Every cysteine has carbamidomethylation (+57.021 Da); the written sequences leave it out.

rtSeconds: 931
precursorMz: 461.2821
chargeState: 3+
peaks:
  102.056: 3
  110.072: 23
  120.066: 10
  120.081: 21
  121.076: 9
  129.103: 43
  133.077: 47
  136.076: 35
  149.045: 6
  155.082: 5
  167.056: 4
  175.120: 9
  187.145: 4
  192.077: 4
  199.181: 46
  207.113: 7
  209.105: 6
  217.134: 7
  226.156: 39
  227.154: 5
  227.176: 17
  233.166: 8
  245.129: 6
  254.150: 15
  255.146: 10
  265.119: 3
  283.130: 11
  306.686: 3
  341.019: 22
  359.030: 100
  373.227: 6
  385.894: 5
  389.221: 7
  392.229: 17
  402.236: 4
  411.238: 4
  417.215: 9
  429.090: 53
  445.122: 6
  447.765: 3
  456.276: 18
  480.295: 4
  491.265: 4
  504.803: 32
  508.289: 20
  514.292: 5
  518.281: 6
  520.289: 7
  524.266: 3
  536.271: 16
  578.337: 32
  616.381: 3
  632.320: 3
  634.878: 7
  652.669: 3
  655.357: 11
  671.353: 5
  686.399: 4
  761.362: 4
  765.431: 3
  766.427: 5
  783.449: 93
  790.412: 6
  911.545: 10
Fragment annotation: 402.236: y4 | 686.399: y6 | 783.449: y7 | 392.229: y7++ | 911.545: y8 | 456.276: y8++ | 504.803: y9++ | 578.337: y10++ | 385.894: y10+++ | 634.878: y11++ | 227.176: b2 | 129.103: y1-H2O | 766.427: y7-NH3 | 447.765: y8-NH3++ | 199.181: a2 | 373.227: int(FPK) | 120.081: immonium F
Proposed peptides:
- LLFPKPQRPGTK - secure, 99%
Mods: none | Monoisotopic mass: 1380.8242 Da | Precursor error: +0.2 ppm | Bond coverage: 7 of 11 | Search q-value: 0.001 | Protein: Cylicin-2 (CYLC2, Q14093) | Position in protein: 35-46 | Organism: Homo sapiens | Neutral mass: 1380.824 Da | Stretches of unproven order: Q7-R8, P9-K12

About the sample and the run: Sample organism: Homo sapiens. The sample: material: sperm; extract: acid-extracted protamines, gel bands of protamine 1 and 2. The peptides result from digestion with trypsin. MS instrument: Orbitrap Fusion Lumos.